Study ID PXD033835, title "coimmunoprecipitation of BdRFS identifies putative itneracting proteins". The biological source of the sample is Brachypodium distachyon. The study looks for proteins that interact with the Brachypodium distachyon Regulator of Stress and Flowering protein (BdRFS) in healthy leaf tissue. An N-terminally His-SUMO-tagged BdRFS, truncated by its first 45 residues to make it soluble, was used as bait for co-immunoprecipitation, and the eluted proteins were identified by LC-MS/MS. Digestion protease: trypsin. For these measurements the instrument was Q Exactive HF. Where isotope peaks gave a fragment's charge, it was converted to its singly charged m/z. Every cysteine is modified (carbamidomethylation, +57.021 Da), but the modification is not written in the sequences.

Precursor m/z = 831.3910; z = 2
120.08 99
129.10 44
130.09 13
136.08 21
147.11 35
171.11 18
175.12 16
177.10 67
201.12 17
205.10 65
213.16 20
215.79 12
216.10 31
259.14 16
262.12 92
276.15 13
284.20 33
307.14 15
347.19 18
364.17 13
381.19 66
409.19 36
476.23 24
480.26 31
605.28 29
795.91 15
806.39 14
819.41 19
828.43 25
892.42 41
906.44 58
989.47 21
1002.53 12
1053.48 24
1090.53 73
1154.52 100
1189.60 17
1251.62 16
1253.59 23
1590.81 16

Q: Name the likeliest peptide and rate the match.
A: GFGFVTM(ox)STIEEAEK
Probability correct: 0.99
Competing matches: none

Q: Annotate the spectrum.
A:
imm(F) 120.08
y1-H2O 129.10
y1-NH3 130.09
y1 147.11
a2 177.10
internal VT 201.12
b2 205.10
b3 262.12
y2 276.15
y3 347.19
a4 381.19
b4 409.19
y4 476.23
y5 605.28
y7 819.41
y8 906.44
y9-CH4SO 989.47
y9 1053.48
y10-CH4SO 1090.53
y10 1154.52
y11 1253.59

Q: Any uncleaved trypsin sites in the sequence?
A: No missed sites.

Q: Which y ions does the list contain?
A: y1, y2, y3, y4, y5, y7, y8, y9, y10 and y11.

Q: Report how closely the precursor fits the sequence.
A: Error in ppm: +1.2 (calculated m/z 831.3900).

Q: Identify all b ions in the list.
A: b2, b3 and b4.